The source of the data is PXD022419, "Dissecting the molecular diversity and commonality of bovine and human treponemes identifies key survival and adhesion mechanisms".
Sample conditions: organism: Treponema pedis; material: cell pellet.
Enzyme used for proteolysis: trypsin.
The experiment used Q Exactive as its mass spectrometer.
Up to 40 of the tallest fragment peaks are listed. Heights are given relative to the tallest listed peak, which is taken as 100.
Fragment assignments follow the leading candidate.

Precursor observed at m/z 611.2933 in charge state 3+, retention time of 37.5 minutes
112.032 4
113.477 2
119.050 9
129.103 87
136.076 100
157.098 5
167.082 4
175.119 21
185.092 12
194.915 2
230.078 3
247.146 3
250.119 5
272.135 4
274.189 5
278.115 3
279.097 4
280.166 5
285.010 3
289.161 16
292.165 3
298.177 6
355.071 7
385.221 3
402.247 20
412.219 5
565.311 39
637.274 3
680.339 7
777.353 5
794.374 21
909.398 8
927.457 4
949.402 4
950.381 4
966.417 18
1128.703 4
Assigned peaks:
m/z 175.12: y1 +R
m/z 289.16: y2 +N
m/z 402.25: y3 +L
m/z 565.31: y4 +Y
m/z 680.34: y5 +D
m/z 794.37: y6 +N
m/z 909.40: y7 +D
m/z 966.42: y8 +G
m/z 292.17: b2 +YK
m/z 272.14: y2-NH3
m/z 385.22: y3-NH3
m/z 777.35: y6-NH3
m/z 949.40: y8-NH3
m/z 157.10: int. PS-CO
m/z 167.08: int. PS-H2O
m/z 185.09: int. PS
m/z 230.08: int. DN
m/z 250.12: int. NY-CO
m/z 278.12: int. NY
m/z 279.10: int. DY
m/z 280.17: int. PSI-H2O
m/z 298.18: int. PSI
m/z 412.22: int. PSIN
m/z 136.08: imm Y
Candidates, best first:
  YKPSINYGDNDYLNR (confidence 98%)
Mods: none
Molecular formula: C81H118N22O27
Mass error: +2.4 ppm
Backbone bonds with an ion: 9 of 14
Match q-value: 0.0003
From protein: Oligoendopeptidase F (TPE_0617, S5ZYI4)
Position in protein: 468-482
Residues whose order the peaks leave open: Y1-K2, P3-Y7